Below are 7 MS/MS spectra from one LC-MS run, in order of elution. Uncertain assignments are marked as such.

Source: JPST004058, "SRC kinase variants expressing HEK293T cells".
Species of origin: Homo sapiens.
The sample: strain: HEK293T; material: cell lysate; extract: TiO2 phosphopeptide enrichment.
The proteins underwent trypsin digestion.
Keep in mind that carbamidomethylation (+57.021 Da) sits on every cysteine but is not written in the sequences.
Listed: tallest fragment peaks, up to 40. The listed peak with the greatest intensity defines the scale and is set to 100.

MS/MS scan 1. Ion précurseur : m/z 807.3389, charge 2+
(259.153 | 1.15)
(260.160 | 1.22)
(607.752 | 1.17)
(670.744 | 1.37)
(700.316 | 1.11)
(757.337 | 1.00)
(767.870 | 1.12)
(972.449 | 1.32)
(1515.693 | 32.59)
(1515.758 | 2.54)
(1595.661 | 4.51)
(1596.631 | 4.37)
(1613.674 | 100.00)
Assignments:
b_7	757.34
p	1613.67
Top candidate: VALENDDRS[Phospho]EEEK
Probability correct: 0.60

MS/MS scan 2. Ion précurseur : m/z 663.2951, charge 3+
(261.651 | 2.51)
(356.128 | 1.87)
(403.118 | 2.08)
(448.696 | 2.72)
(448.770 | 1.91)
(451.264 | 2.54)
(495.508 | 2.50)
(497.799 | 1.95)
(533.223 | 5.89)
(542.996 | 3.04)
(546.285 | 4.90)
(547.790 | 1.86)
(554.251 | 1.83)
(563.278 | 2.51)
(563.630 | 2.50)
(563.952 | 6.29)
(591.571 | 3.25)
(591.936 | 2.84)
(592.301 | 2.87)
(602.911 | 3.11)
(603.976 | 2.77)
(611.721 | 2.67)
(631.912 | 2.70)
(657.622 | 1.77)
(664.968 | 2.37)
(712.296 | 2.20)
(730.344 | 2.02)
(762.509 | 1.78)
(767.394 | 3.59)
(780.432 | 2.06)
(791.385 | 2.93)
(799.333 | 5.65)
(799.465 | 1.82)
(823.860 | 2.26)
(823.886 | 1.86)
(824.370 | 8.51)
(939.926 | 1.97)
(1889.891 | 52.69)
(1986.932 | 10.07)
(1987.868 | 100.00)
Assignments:
y_6	767.39
y_9(2+)	546.29
y_8-H3PO4(2+)	448.77
b_6-H3PO4	712.30
b_7-H3PO4	799.33
b_8-H3PO4(2+)	448.70
b_14-H3PO4(2+)	823.86
p-NH3(3+)	657.62
p	1987.87
Top candidate: S[Phospho]DQRENSPVQSIRS[Phospho]PK
Probability correct: 0.60
Lower-ranked matches: SDQRENS[Phospho]PVQSIRS[Phospho]PK (0.20); S[Phospho]DQRENSPVQS[Phospho]IRSPK (0.10)
Protein match: Treslin (TICRR, Q7Z2Z1)

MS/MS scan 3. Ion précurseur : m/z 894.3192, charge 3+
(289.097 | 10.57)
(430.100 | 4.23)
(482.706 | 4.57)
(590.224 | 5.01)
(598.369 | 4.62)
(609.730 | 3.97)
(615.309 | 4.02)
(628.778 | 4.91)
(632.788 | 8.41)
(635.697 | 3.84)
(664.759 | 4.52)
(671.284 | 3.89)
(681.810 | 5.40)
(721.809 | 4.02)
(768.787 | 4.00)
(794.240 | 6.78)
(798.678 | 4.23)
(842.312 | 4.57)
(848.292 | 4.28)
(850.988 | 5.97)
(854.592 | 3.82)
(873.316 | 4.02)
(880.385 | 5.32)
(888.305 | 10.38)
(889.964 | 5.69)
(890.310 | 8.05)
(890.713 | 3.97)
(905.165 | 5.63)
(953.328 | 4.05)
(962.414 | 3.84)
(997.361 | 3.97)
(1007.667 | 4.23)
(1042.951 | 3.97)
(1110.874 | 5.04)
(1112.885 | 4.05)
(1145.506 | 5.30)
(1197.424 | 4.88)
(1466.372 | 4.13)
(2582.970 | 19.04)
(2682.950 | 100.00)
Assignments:
y_8	962.41
y_12(2+)	721.81
y_15(2+)	953.33
y_18(2+)	1110.87
b_2	289.10
b_5	590.22
p-H2O(3+)	888.31
Top candidate: CQTAEADS[Phospho]ES[Phospho]DHEVPEPESEM[Oxidation]K
Probability correct: 0.80

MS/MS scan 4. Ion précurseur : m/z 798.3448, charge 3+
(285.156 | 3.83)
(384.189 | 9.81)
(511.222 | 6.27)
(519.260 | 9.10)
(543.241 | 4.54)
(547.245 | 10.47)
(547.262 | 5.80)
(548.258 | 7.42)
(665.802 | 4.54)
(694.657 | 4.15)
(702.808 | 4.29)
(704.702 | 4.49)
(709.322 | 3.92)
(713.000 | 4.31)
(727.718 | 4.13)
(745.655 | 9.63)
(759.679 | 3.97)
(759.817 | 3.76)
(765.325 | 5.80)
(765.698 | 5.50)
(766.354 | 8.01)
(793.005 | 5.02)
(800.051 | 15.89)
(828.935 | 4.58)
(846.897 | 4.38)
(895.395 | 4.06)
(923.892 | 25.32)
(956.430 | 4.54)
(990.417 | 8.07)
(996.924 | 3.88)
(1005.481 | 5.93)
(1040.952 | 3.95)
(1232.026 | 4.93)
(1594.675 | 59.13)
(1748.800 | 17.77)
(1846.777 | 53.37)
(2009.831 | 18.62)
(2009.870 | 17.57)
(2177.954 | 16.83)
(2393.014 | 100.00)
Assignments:
y_13(2+)	759.82
y_16(2+)	895.40
y_17	1846.78
y_17(2+)	923.89
y_18	2009.83
y_19(2+)	1040.95
y_20	2177.95
y_21(3+)	745.66
b_5	384.19
b_6	547.25
b_11	990.42
y_17-H3PO4	1748.80
y_18-H3PO4(2+)	956.43
y_18-NH3(2+)	996.92
a_6	519.26
p-H3PO4(3+)	765.70
p	2393.01
Top candidate: TGGPAYGPSSDVSTAS[Phospho]ETESEKR
Probability correct: 0.25
Lower-ranked matches: TGGPAYGPSSDVSTASETES[Phospho]EKR (0.20); TGGPAYGPSSDVS[Phospho]TASETESEKR (0.20); TGGPAYGPSSDVST[Phospho]ASETESEKR (0.10)

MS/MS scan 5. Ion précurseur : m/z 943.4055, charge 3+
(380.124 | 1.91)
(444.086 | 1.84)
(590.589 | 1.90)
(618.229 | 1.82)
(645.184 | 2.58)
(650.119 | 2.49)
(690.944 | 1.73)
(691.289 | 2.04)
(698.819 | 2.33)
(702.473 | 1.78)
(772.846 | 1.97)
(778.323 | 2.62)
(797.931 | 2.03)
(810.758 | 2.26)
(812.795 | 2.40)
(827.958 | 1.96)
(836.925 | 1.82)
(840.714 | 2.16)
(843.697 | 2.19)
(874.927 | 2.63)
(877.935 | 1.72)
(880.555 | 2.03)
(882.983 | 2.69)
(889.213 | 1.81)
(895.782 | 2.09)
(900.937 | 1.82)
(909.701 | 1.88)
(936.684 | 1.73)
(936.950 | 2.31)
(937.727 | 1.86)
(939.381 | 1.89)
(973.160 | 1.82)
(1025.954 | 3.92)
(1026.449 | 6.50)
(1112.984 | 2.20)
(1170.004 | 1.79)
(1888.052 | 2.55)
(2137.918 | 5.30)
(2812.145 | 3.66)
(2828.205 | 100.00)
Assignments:
y_18(2+)	1025.95
y_19	2137.92
y_20(2+)	1112.98
y_21(2+)	1170.00
b_7	691.29
b_8	778.32
p-NH3(3+)	937.73
p	2828.21
y_18(2+) iso1	1026.45
Top candidate: VDSSTNSSPSPQQSESLS[Phospho]PAHTSDFR
Probability correct: 0.20
Lower-ranked matches: VDSSTNSSPSPQQSESLSPAHTS[Phospho]DFR (0.15); VDSSTNSSPS[Phospho]PQQSESLSPAHTSDFR (0.10); VDSSTNSSPSPQQSESLSPAHT[Phospho]SDFR (0.05)

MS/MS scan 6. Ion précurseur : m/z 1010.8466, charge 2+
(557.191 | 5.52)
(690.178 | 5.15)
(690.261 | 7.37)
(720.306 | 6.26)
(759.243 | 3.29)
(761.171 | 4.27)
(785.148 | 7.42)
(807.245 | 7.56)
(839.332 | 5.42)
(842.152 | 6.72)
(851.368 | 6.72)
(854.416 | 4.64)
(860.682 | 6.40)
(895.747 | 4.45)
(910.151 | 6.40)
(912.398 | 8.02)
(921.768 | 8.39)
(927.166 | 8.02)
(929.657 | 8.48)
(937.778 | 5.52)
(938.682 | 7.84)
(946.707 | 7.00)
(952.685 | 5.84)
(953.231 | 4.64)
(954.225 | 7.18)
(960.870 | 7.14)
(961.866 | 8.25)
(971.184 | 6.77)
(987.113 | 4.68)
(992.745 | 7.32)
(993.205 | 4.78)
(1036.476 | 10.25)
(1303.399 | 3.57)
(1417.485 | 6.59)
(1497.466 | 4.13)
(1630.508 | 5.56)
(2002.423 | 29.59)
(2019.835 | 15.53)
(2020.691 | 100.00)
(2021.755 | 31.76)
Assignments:
y_6	720.31
b_13	1630.51
b_5-H2O	557.19
b_7-H3PO4	759.24
b_12-H3PO4	1417.49
b_12-H2O	1497.47
p-H3PO4(2+)	961.87
p	2020.69
Top candidate: SENEDDS[Phospho]EWEDVDDEK
Probability correct: 0.50
Lower-ranked matches: S[Phospho]ENEDDSEWEDVDDEK (0.40)
Protein match: Protein LTV1 homolog (LTV1, Q96GA3)

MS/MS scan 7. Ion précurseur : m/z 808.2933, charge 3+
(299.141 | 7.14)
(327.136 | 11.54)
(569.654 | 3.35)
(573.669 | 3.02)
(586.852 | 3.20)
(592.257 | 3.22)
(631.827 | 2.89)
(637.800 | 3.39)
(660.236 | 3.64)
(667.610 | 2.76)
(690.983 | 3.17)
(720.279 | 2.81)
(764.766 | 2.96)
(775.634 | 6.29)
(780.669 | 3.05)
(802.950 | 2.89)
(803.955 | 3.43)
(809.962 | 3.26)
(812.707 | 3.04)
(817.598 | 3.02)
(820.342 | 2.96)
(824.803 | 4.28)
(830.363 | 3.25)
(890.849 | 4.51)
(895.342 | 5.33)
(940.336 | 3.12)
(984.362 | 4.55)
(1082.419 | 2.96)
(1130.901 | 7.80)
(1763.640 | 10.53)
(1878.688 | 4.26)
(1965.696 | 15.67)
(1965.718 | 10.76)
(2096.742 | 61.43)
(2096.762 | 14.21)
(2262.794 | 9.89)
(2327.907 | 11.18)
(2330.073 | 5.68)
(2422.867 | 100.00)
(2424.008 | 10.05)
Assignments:
y_4	592.26
y_7	895.34
y_13(2+)	824.80
y_14	1763.64
y_15	1878.69
y_16	1965.70
y_17	2096.74
b_2	327.14
b_5	660.24
b_12(2+)	764.77
y_15-H3PO4(2+)	890.85
a_2	299.14
p-H3PO4(3+)	775.63
p	2422.87
Top candidate: YYMSDDISRDS[Phospho]DGMDEQCR
Probability correct: 0.60
Lower-ranked matches: YYMSDDIS[Phospho]RDSDGMDEQCR (0.30)
Protein match: Transcriptional regulator ATRX (ATRX, P46100)